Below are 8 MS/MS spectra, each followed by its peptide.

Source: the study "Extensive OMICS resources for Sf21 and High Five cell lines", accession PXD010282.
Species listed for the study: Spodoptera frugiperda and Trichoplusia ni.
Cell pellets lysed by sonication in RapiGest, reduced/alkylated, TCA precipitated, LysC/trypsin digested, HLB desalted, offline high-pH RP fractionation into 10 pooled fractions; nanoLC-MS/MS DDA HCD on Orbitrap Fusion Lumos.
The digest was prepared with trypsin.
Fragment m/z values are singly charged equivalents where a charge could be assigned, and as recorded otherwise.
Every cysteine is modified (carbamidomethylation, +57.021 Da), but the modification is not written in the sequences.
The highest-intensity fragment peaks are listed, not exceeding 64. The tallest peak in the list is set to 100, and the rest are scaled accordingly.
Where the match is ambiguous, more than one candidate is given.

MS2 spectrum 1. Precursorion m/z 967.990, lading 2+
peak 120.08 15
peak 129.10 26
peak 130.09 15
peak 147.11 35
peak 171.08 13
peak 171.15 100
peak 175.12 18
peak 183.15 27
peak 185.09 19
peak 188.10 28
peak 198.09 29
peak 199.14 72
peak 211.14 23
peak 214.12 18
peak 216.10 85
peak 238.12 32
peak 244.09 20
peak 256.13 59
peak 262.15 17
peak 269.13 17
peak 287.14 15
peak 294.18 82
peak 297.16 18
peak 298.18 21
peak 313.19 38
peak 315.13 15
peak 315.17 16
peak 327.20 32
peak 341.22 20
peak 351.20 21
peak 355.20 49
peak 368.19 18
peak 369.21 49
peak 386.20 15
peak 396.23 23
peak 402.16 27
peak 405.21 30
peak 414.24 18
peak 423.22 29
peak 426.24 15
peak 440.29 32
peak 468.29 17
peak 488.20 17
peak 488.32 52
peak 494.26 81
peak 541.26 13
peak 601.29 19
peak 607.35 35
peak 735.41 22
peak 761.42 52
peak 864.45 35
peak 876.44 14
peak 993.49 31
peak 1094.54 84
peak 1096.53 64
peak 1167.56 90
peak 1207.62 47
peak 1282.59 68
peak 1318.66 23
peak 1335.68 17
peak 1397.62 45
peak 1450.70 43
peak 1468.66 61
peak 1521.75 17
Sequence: VVNTADQLTEEQIAEFK (confidence 99%)
Theoretical neutral mass: 1933.9633 Da
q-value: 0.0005
Peak assignments: 120.08 (immonium F) | 129.10 (y1-H2O) | 130.09 (y1-NH3) | 147.11 (y1) | 171.15 (a2) | 188.10 (int. NT-CO) | 198.09 (int. NT-H2O) | 199.14 (b2) | 214.12 (int. VN) | 216.10 (int. NT) | 244.09 (int. DQ) | 269.13 (int. NTA-H2O) | 287.14 (int. NTA) | 294.18 (y2) | 297.16 (int. VNT-H2O) | 313.19 (b3) | 315.13 (int. ADQ) | 315.17 (int. VNT) | 386.20 (int. VNTA) | 396.23 (b4-H2O) | 402.16 (int. NTAD) | 405.21 (y3-H2O) | 414.24 (b4) | 423.22 (y3) | 488.20 (int. TEEQ) | 494.26 (y4) | 607.35 (y5) | 735.41 (y6) | 864.45 (y7) | 993.49 (y8) | 1094.54 (y9) | 1207.62 (y10) | 1318.66 (y11-NH3) | 1335.68 (y11) | 1450.70 (y12) | 1521.75 (y13)

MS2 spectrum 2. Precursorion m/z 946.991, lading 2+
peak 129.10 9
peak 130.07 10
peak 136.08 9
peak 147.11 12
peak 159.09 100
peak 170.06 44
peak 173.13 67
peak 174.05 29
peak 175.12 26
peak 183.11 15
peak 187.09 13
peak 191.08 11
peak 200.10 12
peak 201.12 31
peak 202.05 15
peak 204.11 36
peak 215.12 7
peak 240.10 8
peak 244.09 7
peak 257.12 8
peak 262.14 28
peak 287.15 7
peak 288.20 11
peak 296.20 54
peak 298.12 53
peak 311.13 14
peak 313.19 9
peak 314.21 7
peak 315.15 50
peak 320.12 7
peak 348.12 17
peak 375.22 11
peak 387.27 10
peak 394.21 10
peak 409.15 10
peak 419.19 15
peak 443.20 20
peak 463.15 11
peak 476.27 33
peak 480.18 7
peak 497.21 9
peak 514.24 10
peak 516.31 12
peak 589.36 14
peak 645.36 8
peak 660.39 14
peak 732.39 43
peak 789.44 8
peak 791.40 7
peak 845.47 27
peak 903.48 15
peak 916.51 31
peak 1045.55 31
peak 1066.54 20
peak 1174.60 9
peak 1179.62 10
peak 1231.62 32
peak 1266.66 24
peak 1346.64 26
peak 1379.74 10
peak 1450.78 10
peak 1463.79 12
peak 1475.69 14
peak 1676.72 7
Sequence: WQQALSLYNEALTIDK (confidence 99%)
Theoretical neutral mass: 1891.9680 Da
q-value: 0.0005
Peak assignments: 129.10 (y1-H2O) | 136.08 (immonium Y) | 147.11 (y1) | 159.09 (immonium W) | 262.14 (y2) | 287.15 (a2) | 296.20 (int. LSL-H2O) | 298.12 (b2-NH3) | 313.19 (int. QAL) | 314.21 (int. LSL) | 315.15 (b2) | 375.22 (y3) | 443.20 (b3) | 476.27 (y4) | 497.21 (b4-NH3) | 514.24 (b4) | 589.36 (y5) | 660.39 (y6) | 789.44 (y7) | 903.48 (y8) | 1066.54 (y9) | 1179.62 (y10) | 1266.66 (y11) | 1379.74 (y12) | 1450.78 (y13)

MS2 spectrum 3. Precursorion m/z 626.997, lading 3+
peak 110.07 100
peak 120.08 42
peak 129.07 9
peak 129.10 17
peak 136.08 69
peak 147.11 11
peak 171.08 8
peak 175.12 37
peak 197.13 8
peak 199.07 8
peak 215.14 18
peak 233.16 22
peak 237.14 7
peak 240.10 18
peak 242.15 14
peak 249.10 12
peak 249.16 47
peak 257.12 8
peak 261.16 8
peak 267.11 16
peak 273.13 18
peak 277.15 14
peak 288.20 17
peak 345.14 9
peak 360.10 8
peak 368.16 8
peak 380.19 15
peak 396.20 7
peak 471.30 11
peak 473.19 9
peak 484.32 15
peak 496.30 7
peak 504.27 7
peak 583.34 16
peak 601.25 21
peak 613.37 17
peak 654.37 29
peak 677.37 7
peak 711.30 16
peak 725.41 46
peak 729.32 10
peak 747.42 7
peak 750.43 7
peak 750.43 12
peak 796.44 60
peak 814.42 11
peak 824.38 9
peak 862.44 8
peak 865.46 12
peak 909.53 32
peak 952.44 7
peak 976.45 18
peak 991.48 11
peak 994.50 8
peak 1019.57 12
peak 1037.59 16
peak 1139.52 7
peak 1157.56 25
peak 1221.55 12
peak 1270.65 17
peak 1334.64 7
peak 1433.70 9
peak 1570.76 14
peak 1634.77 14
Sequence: QSEQQQLQLAAASHALR (confidence 99%)
Theoretical neutral mass: 1877.9708 Da
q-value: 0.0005
Peak assignments: 110.07 (immonium H) | 175.12 (y1) | 199.07 (b2-NH3) | 242.15 (int. QL) | 257.12 (int. QQ) | 288.20 (y2) | 345.14 (b3) | 473.19 (b4) | 496.30 (y4) | 583.34 (y5) | 601.25 (b5) | 654.37 (y6) | 711.30 (b6-H2O) | 725.41 (y7) | 729.32 (b6) | 796.44 (y8) | 824.38 (b7-H2O) | 909.53 (y9) | 952.44 (b8-H2O) | 1019.57 (y10-H2O) | 1037.59 (y10)

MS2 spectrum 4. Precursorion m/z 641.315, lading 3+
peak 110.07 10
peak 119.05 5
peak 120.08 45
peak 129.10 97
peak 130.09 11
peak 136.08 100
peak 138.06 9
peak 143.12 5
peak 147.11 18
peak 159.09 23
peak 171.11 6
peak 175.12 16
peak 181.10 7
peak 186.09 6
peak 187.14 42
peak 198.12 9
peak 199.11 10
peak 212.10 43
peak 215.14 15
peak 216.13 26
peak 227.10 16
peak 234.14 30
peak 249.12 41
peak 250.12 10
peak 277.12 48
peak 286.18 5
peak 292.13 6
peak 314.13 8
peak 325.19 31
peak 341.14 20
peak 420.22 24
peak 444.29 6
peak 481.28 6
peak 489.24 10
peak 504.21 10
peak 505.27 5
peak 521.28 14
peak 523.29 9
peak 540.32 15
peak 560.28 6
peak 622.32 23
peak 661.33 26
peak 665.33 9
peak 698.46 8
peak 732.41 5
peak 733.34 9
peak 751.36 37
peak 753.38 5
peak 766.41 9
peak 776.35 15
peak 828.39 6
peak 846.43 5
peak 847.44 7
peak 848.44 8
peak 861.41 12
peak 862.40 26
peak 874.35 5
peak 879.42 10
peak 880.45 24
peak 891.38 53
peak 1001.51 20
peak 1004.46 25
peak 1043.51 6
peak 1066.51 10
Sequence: SKPNLPENYQETTWSK (confidence 99%)
Theoretical neutral mass: 1920.9218 Da
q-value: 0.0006
Peak assignments: 129.10 (y1-H2O) | 130.09 (y1-NH3) | 136.08 (immonium Y) | 147.11 (y1) | 159.09 (immonium W) | 198.12 (b2-H2O) | 199.11 (b2-NH3) | 216.13 (b2) | 234.14 (y2) | 325.19 (int. PNL) | 341.14 (int. PEN) | 420.22 (y3) | 504.21 (int. PENY) | 521.28 (y4) | 523.29 (b5-NH3) | 540.32 (b5) | 622.32 (y5) | 665.33 (int. PNLPEN) | 751.36 (y6) | 766.41 (b7) | 861.41 (y7-H2O) | 862.40 (y7-NH3) | 879.42 (y7) | 880.45 (b8) | 1043.51 (b9)

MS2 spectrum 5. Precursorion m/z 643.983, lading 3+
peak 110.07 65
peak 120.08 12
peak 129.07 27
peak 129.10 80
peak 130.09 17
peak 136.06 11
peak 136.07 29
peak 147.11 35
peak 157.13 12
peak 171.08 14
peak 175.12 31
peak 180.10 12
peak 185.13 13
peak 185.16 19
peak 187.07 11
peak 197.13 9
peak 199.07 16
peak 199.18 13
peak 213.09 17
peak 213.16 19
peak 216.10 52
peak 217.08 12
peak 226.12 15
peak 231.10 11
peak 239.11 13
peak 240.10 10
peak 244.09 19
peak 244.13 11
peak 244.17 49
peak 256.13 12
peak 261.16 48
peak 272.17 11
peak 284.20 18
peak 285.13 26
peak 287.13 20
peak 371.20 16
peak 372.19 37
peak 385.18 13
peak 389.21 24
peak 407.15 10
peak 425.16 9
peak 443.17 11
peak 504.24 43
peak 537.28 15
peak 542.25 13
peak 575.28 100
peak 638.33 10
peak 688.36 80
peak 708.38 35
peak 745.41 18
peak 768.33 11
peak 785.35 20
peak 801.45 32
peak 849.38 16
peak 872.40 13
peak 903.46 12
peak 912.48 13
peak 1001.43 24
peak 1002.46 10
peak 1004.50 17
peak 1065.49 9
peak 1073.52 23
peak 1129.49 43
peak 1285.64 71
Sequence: TNALHTM[Oxidation]SEQLLADQNK (confidence 99%)
Theoretical neutral mass: 1928.9262 Da
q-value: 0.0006
Peak assignments: 110.07 (immonium H) | 129.10 (y1-H2O) | 130.09 (y1-NH3) | 147.11 (y1) | 157.13 (int. AL-CO) | 185.13 (int. AL) | 187.07 (int. AD) | 199.07 (b2-NH3) | 216.10 (b2) | 217.08 (int. SE) | 239.11 (int. HT) | 244.09 (int. DQ) | 244.13 (y2-NH3) | 261.16 (y2) | 287.13 (b3) | 371.20 (y3-H2O) | 372.19 (y3-NH3) | 389.21 (y3) | 504.24 (y4) | 537.28 (b5) | 575.28 (y5) | 638.33 (b6) | 688.36 (y6) | 768.33 (b7-NH3) | 785.35 (b7) | 801.45 (y7) | 872.40 (b8) | 912.48 (y8-NH3) | 1001.43 (b9) | 1065.49 (b10-CH4SO) | 1129.49 (b10)

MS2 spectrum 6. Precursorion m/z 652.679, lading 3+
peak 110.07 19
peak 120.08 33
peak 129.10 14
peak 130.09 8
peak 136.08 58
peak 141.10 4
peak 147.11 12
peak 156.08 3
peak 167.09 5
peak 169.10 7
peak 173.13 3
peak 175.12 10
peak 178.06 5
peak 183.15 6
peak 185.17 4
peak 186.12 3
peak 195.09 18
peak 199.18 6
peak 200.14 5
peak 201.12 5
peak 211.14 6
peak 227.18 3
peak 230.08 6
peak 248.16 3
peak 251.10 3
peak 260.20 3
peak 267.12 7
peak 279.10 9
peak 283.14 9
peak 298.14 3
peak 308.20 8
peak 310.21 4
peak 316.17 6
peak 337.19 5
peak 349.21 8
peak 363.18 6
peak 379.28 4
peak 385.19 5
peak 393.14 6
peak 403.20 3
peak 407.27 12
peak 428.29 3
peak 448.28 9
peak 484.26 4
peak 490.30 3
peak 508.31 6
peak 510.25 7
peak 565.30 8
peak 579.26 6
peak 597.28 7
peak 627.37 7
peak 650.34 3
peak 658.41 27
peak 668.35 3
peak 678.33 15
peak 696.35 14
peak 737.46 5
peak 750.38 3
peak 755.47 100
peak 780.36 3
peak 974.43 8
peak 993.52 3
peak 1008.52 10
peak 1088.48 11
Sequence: GHPAFSVYDNLPPIVTTK (confidence 99%)
Theoretical neutral mass: 1955.0153 Da
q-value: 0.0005
Peak assignments: 110.07 (immonium H) | 120.08 (immonium F) | 129.10 (y1-H2O) | 130.09 (y1-NH3) | 136.08 (immonium Y) | 141.10 (int. PA-CO) | 147.11 (y1) | 167.09 (a2) | 169.10 (int. PA) | 173.13 (int. VT-CO) | 183.15 (int. LP-CO) | 195.09 (b2) | 201.12 (int. VT) | 211.14 (int. LP) | 230.08 (int. DN) | 248.16 (y2) | 251.10 (int. YD-CO) | 279.10 (int. YD) | 308.20 (int. LPP) | 310.21 (int. PIV) | 316.17 (int. PAF) | 349.21 (y3) | 363.18 (b4) | 393.14 (int. YDN) | 403.20 (int. PAFS) | 407.27 (int. PPIV) | 448.28 (y4) | 508.31 (int. PPIVT) | 510.25 (b5) | 579.26 (b6-H2O) | 597.28 (b6) | 658.41 (y6) | 668.35 (a7) | 678.33 (b7-H2O) | 696.35 (b7) | 737.46 (y7-H2O) | 755.47 (y7) | 974.43 (b9) | 1088.48 (b10)

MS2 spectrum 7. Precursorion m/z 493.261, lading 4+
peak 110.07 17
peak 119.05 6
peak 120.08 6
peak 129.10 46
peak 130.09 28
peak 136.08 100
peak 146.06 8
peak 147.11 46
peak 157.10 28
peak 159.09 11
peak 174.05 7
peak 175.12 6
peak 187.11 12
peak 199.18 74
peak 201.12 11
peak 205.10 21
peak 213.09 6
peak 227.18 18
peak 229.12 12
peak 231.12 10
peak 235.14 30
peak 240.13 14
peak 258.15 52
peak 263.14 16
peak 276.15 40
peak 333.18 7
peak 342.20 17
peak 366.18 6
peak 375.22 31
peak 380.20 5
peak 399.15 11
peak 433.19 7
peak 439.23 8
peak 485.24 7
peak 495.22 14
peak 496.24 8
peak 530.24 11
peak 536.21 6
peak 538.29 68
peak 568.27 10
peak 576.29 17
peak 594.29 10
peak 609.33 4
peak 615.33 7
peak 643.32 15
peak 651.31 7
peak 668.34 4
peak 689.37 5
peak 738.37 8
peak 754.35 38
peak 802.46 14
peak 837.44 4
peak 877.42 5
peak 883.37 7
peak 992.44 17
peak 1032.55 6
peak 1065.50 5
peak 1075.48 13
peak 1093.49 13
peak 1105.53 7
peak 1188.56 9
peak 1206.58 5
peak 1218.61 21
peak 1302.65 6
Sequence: IIDVNKHPDADTLYVEK (confidence 99%)
Theoretical neutral mass: 1969.0157 Da
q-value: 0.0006
Peak assignments: 110.07 (immonium H) | 129.10 (y1-H2O) | 130.09 (y1-NH3) | 136.08 (immonium Y) | 147.11 (y1) | 199.18 (a2) | 201.12 (int. ID-CO) | 213.09 (int. PD) | 227.18 (b2) | 229.12 (int. ID) | 235.14 (int. YV-CO) | 258.15 (y2-H2O) | 263.14 (int. YV) | 276.15 (y2) | 342.20 (b3) | 375.22 (y3) | 399.15 (int. PDAD) | 538.29 (y4) | 802.46 (b7-H2O) | 1032.55 (b9) | 1218.61 (b11)

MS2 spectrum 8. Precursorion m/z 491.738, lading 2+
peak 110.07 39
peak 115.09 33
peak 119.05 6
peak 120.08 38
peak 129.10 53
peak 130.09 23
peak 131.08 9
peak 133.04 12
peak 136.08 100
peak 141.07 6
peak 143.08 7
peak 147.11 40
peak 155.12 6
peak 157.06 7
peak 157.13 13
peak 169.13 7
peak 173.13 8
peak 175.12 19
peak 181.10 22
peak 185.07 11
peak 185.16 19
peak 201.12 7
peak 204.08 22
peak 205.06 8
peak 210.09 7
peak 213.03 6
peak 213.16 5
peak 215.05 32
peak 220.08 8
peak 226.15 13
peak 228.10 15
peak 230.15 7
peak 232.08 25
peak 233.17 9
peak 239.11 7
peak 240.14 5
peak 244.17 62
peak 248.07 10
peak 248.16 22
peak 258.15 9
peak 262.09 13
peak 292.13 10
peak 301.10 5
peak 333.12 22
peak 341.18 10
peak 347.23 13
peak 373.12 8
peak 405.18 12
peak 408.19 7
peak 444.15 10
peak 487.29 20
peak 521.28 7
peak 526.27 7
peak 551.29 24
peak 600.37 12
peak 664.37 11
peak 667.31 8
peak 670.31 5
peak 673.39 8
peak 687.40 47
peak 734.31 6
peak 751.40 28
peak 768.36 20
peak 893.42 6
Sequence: ACSLGM[Oxidation]VTK (confidence 99%)
Theoretical neutral mass: 981.4623 Da
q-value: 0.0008
Peak assignments: 129.10 (y1-H2O) | 130.09 (y1-NH3) | 133.04 (immonium C(cam)) | 147.11 (y1) | 204.08 (a2) | 230.15 (y2-H2O) | 232.08 (b2) | 240.14 (int. SLG-H2O) | 248.16 (y2) | 258.15 (int. SLG) | 301.10 (b3-H2O) | 347.23 (y3) | 405.18 (int. SLGM[Oxidation]) | 487.29 (y5-CH4SO) | 551.29 (y5) | 600.37 (y6-CH4SO) | 664.37 (y6) | 687.40 (y7-CH4SO) | 751.40 (y7) | 893.42 (y8-H2O)